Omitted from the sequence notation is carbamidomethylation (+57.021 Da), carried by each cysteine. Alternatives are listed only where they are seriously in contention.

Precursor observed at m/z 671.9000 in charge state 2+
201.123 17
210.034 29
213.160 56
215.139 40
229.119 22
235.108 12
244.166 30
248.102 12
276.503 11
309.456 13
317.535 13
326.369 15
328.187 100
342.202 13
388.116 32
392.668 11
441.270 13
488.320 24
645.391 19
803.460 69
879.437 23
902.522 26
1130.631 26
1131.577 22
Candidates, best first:
#1 LVDLVGSTGLQIK	0.90
Modified residues: none; Calculated mass: 1341.7868 Da; Source protein: Cytochrome c biogenesis protein CcsB (ccsB, O68616); Measured neutral mass: 1341.785 Da; Residues whose order the peaks leave open: L1-V2, G6-K13
Ion assignments:
- 201.123: internal-DL-CO
- 213.160: b2
- 229.119: internal-DL
- 328.187: b3
- 441.270: b4
- 803.460: y8
- 902.522: y9
- 1130.631: y11

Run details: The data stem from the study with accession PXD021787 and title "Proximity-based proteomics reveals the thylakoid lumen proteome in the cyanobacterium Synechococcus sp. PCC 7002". Species listed for the study: Synechococcus sp. and Picosynechococcus sp. PCC 7002. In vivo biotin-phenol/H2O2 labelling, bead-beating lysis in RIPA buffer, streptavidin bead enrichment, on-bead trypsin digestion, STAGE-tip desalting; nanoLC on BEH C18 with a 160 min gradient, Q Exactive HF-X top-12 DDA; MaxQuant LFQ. Experimental condition: strain: PCC 7002; material: cells; medium: A+ medium, 37 °C, continuous light; treatment: biotin-phenol 2.5 mM 30 min then H2O2 10 mM 1 min (APEX2 labelling); extract: streptavidin enrichment of biotinylated proteins, on-bead trypsin digest. The sample was digested using trypsin. Note that the instrument was Q Exactive HF-X. Where isotope peaks gave a fragment's charge, it was converted to its singly charged m/z.